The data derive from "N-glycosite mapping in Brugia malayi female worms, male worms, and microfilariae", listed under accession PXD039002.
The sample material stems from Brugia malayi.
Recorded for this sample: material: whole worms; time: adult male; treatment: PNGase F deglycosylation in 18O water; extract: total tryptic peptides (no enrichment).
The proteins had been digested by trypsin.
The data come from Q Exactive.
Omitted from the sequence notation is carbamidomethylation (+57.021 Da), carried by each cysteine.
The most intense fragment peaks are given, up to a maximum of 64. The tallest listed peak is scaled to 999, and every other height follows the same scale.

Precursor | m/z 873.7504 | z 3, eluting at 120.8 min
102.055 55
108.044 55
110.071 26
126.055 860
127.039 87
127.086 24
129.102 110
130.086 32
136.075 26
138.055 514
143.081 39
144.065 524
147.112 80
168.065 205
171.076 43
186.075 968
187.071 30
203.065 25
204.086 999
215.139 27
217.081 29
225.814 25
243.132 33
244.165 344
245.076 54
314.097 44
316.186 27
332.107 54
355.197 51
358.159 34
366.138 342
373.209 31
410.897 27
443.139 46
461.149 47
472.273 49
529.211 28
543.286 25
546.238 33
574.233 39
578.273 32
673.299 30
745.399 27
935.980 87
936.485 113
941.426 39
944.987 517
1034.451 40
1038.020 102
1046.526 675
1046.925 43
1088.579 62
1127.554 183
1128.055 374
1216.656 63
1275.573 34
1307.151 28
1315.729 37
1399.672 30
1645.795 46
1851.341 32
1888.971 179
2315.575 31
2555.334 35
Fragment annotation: 147.112 is y1 +K | 244.165 is y2 +P | 373.209 is y3 +E | 472.273 is y4 +V | 1088.579 is y10 | 1315.729 is y12 +VK | 217.081 is b2 +ES | 332.107 is b3 +D | 461.149 is b4 +E | 574.233 is b5 +L | 673.299 is b6 +V | 1645.795 is b15 | 129.102 is y1-H2O | 130.086 is y1-NH3 | 355.197 is y3-H2O | 314.097 is b3-H2O | 443.139 is b4-H2O | 102.055 is a1 | 546.238 is a5 | 138.055 is oxonium HexNAc fragment | 144.065 is oxonium HexNAc fragment | 168.065 is oxonium HexNAc-2H2O | 186.075 is oxonium HexNAc-H2O | 204.086 is oxonium HexNAc | 366.138 is oxonium HexHexNAc | 944.987 is Y0 2+ | 1046.526 is Y1 2+ | 1888.971 is Y0 | 203.065 is int SD | 215.139 is int TL | 243.132 is int EL | 245.076 is int DE | 316.186 is int TTL | 358.159 is int DEL
Proposed sequence: ESDELVKTTLVSDVEPK, carrying O-linked sugar of composition HexNAc2Hex2 (+730.264 Da) at an undetermined site - 90%